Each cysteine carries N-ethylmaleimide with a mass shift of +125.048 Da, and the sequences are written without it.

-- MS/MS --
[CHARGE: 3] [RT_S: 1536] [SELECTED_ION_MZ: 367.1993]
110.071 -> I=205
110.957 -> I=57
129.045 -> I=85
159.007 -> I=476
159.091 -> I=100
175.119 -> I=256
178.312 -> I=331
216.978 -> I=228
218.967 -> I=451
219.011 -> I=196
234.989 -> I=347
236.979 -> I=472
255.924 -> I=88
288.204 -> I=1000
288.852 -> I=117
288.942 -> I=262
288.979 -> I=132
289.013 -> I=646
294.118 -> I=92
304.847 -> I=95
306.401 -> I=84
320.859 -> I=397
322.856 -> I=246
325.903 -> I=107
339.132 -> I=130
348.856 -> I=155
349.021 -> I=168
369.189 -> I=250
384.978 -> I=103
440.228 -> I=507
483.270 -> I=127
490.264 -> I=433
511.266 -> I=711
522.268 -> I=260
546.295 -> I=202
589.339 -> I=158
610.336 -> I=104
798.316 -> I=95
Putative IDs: {"RPDAAVSDLR": "almost certain"}
Calculated mass: 1098.5782 Da
Intensity explained: 36%
Measured neutral mass: 1098.576 Da
Order not shown by the fragments: R1-D3, S7-D8
Fragment matches:
175.119 y(1)
288.204 y(2)
369.189 b(3)
440.228 b(4)
483.270 a(5)
490.264 y(4)
511.266 b(5)
589.339 y(5)
610.336 b(6)

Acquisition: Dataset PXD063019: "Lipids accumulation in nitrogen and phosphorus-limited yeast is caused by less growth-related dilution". The study's record names Yarrowia lipolytica and Rhodotorula toruloides. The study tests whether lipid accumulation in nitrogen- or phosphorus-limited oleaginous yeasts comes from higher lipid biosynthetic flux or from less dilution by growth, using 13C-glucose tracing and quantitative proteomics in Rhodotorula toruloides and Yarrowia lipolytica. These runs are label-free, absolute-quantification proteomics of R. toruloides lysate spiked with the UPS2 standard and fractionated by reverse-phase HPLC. The sample: strain: IFO0880; material: cells; method: label-free data-dependent acquisition, Orbitrap Fusion Lumos. Peptides were generated by digestion with trypsin. Spectra were acquired by HCD fragmentation.